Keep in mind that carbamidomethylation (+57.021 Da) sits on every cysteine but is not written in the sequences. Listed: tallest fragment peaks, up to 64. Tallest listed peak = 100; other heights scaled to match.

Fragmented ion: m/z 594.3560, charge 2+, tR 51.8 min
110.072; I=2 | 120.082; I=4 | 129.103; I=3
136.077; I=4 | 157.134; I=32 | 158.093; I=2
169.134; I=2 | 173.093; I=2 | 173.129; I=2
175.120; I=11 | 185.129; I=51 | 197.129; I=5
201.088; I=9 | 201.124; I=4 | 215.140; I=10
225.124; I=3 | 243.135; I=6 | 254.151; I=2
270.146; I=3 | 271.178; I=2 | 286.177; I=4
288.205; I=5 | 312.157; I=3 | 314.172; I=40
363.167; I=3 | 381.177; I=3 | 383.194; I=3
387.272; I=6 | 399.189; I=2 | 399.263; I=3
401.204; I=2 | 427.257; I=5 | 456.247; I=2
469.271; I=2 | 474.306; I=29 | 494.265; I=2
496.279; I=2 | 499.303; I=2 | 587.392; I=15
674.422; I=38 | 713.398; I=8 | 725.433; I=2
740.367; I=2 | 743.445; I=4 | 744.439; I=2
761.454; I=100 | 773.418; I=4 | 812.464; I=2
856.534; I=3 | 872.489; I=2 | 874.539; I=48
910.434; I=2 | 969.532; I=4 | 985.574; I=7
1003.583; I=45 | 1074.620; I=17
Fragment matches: 175.120 is y1 +R, 288.205 is y2 +L, 387.272 is y3 +V, 474.306 is y4 +S, 587.392 is y5 +L, 674.422 is y6 +S, 761.454 is y7 +S, 874.539 is y8 +L, 1003.583 is y9 +E, 1074.620 is y10 +A, 185.129 is b2 +LA, 314.172 is b3 +E, 427.257 is b4 +L, 158.093 is y1-NH3, 271.178 is y2-NH3, 743.445 is y7-H2O, 856.534 is y8-H2O, 985.574 is y9-H2O, 496.279 is b5-H2O, 157.134 is a2, 286.177 is a3, 399.263 is a4, 173.093 is int(AE-CO), 173.129 is int(LS-CO), 201.088 is int(AE), 201.124 is int(LS), 215.140 is int(EL-CO), 225.124 is int(EL-H2O), 243.135 is int(EL), 401.204 is int(AELS)
Call: LAELSSLSVLR
Assignment confidence: firm
Modifications: none | Elemental formula: C52H94N14O17 | Theoretical neutral mass: 1186.6921 Da | Backbone bonds with an ion: 10 of 10 | Source protein: Leucine-rich repeats and immunoglobulin-like domains protein 1 (LRIG1, Q96JA1) | Location: 327-337 | Neutral mass: 1186.697 Da

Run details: This sample is of Homo sapiens origin. These are HCD spectra.